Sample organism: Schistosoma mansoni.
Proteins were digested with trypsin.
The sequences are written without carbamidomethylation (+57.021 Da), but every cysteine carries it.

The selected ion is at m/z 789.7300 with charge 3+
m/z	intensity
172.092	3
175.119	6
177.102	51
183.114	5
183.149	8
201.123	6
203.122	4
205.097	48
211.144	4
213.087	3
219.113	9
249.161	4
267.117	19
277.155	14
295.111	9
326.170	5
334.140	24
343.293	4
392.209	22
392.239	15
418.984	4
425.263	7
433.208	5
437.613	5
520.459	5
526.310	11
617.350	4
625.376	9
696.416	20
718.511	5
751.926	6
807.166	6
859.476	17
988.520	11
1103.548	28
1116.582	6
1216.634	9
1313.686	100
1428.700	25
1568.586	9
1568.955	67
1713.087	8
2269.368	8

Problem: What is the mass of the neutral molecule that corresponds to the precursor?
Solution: 2366.168 Da, the result of (m/z minus 1.00728) times 3.

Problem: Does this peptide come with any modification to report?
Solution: No reportable modification.

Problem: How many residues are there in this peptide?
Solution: Length: 20 residues.

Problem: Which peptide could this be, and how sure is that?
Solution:
#1 GFEVLYMVDPIDEYAVTHLR 0.99

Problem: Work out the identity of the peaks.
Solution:
* 175.12 = y1
* 425.26 = y3
* 526.31 = y4
* 625.38 = y5
* 696.42 = y6
* 859.48 = y7
* 988.52 = y8
* 1103.55 = y9
* 1216.63 = y10
* 1313.69 = y11
* 1428.70 = y12
* 205.10 = b2
* 334.14 = b3
* 433.21 = b4
* 177.10 = a2
* 183.11 = int VT-H2O
* 183.15 = int PI-CO
* 201.12 = int VT
* 211.14 = int PI
* 213.09 = int DP
* 249.16 = int LY-CO
* 267.12 = int YM-CO
* 277.16 = int LY
* 295.11 = int YM
* 326.17 = int DPI

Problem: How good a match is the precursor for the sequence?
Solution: The mass error is +2.7 ppm, as the calculated m/z is 789.7278.

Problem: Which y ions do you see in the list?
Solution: y1, y3, y4, y5, y6, y7, y8, y9, y10, y11 and y12.